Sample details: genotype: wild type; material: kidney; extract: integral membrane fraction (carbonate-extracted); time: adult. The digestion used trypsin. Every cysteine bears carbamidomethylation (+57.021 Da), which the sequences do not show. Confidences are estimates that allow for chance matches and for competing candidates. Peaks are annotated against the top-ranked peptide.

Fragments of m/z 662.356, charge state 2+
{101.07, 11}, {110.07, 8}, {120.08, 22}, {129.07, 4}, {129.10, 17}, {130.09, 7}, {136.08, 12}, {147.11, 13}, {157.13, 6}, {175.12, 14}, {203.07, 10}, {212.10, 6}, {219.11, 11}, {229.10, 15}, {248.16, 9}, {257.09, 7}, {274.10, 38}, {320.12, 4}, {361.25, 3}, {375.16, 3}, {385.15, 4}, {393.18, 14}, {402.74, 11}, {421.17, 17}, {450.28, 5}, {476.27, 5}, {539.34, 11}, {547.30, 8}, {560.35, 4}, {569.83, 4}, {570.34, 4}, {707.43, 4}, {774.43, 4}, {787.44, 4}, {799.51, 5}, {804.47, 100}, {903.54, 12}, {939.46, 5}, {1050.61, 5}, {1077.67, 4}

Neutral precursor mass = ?
The value is 1322.697 Da, the product of (m/z − 1.00728) and 2.

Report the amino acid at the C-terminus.
Arginine, R.

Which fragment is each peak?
{"175.12": "y1", "560.35": "y5", "707.43": "y6", "804.47": "y7", "402.74": "y7 2+", "903.54": "y8", "1050.61": "y9", "203.07": "b2", "274.10": "b3", "421.17": "b4", "787.44": "y7-NH3", "393.18": "a4", "219.11": "internal-AF", "120.08": "imm F"}

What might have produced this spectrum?
SDAFVPFSIGKR
How sure: 99%

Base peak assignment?
The peak at m/z 804.47 belongs to y7, i.e. the last 7 residues (PFSIGKR), charge 1+.

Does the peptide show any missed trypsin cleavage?
Number missed: 1, directly after K11.